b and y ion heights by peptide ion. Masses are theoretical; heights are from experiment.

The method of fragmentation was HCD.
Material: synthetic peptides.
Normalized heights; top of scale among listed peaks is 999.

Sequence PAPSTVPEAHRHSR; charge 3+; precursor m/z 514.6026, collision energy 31
169.10 170 b2
175.12 10 y1
382.21 30 y6^2
495.25 170 y8^2
544.79 50 y9^2
595.31 170 y10^2
638.83 300 y11^2
687.36 999 y12^2
722.87 140 y13^2

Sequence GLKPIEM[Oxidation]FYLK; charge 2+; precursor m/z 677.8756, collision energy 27
147.11 44 y1
171.11 22 b2
260.20 33 y2
299.21 55 b3
396.26 11 b4
423.26 22 y3
509.34 11 b5
528.78 88 y8^2
570.33 11 y4
592.82 296 y9^2
638.39 11 b6
717.36 22 y5
846.41 44 y6
932.49 11 b8
959.49 33 y7
1056.54 999 y8
1095.55 22 b9
1184.64 22 y9
1208.64 22 b10

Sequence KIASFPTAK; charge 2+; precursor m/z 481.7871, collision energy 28
147.11 70 y1
218.15 60 y2
242.19 70 b2
313.22 20 b3
319.20 20 y3
416.25 260 y4
547.32 40 b5
563.32 70 y5
650.35 160 y6
721.39 999 y7
745.42 20 b7
816.46 60 b8
834.47 480 y8

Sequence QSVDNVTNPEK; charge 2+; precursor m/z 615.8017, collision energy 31
147.11 210 y1
216.10 230 b2
276.16 70 y2
315.17 80 b3
373.21 999 y3
430.19 30 b4
487.25 290 y4
544.24 10 b5
588.30 659 y5
643.30 30 b6
687.37 270 y6
801.41 340 y7
916.44 579 y8
1015.51 310 y9
1102.54 160 y10

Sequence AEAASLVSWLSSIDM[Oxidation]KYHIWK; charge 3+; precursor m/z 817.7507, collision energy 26
201.09 987 b2
272.12 627 b3
333.19 209 y2
343.16 139 b4
430.19 93 b5
543.28 70 b6
583.34 93 y4
712.36 93 y11^2
768.90 93 y12^2
861.94 256 y13^2
905.45 674 y14^2
954.99 755 y15^2
1011.53 430 y16^2
1021.53 70 y7
1055.05 941 y17^2
1090.56 593 y18^2
1126.08 999 y19^2
1136.56 128 y8
1423.70 128 y11